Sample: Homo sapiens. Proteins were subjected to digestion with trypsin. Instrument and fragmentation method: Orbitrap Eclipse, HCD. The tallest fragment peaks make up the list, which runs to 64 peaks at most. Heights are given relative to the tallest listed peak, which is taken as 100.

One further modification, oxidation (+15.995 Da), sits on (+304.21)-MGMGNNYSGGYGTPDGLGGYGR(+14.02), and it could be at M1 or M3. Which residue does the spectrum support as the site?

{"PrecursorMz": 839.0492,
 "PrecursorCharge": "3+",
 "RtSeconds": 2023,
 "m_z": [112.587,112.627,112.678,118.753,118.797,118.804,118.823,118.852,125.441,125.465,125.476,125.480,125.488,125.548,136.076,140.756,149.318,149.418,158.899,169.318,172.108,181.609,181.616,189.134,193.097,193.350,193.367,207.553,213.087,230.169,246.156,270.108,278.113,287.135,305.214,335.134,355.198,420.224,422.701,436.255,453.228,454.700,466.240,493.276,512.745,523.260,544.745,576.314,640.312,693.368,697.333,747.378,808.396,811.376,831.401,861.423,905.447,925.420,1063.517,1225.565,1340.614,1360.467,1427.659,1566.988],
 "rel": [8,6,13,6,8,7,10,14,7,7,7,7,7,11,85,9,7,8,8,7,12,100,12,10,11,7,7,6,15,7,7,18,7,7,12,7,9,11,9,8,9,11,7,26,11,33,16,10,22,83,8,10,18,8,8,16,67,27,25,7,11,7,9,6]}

Agreement with b1 at 436.255 and b2 at 493.276 is found for M3 but not for M1. The modification sits at M3, so the peptide is (+304.21)-MGM(+15.99)GNNYSGGYGTPDGLGGYGR(+14.02).

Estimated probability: 0.90
Assignments:
  189.134 y1
  246.156 y2
  466.240 y4
  523.260 y5
  693.368 y7
  808.396 y8
  905.447 y9
  453.228 y9^2
  1063.517 y11
  1340.614 y14
  1427.659 y15
  436.255 b1
  493.276 b2
  640.312 b3
  697.333 b4
  811.376 b5
  925.420 b6
  172.108 y1-17
  576.314 b3-64
  747.378 b5-64
  861.423 b6-64
  1225.565 b10-64
  213.087 internal PD
  270.108 internal PDG
  278.113 internal NY
  335.134 internal GGYG
  136.076 imm Y
  305.214 whole tag